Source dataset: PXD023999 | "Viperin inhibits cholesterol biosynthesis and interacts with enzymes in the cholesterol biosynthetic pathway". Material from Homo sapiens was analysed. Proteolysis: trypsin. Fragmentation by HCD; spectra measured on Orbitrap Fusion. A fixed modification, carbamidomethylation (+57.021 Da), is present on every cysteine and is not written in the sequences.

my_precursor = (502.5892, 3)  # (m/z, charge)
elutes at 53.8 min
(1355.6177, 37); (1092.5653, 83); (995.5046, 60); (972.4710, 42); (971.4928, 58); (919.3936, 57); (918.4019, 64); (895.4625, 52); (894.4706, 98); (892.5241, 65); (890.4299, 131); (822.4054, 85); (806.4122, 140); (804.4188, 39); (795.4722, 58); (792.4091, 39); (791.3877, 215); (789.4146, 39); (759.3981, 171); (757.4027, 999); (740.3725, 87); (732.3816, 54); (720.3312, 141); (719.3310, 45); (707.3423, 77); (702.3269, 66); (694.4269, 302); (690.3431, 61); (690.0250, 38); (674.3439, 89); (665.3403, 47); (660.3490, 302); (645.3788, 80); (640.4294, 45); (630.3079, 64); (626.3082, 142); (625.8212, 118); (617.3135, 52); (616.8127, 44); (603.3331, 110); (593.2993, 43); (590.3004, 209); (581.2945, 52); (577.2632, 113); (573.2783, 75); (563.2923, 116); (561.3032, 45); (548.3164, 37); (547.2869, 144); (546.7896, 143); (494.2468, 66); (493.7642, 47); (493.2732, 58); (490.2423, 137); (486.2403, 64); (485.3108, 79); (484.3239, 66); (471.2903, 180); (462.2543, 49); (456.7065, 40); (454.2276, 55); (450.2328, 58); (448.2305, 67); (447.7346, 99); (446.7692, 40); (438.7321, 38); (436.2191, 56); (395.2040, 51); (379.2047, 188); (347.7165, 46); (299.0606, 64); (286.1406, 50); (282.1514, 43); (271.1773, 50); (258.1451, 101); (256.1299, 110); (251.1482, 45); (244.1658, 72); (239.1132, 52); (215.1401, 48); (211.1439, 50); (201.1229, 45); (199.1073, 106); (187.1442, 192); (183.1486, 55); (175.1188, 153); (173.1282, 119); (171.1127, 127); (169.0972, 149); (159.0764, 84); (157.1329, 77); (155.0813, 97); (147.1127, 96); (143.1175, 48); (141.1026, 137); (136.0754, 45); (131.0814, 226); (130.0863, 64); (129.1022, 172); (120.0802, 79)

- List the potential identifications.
  SAPASPTHPGLMSPR
Confidence: confident

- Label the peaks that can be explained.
  757.4027,y_7
660.3490,y_6
131.0814,a_2
590.3004,y_11++
379.2047,y_7++
175.1188,y_1
547.2869,y_10++ M+1
546.7896,y_10++
490.2423,y_4
625.8212,y_12++
603.3331,y_5
256.1299,b_3
447.7346,y_8++
894.4706,y_8
674.3439,y_13++
740.3725,y_7-NH3
159.0764,b_2
1092.5653,y_10
486.2403,int. PGLMS
995.5046,y_9
454.2276,int. PASPT
581.2945,y_11-H2O++
617.3135,y_12-NH3++
286.1406,int. SPT
665.3403,y_13-H2O++
616.8127,y_12-H2O++
438.7321,y_8-H2O++

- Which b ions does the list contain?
  b2 and b3.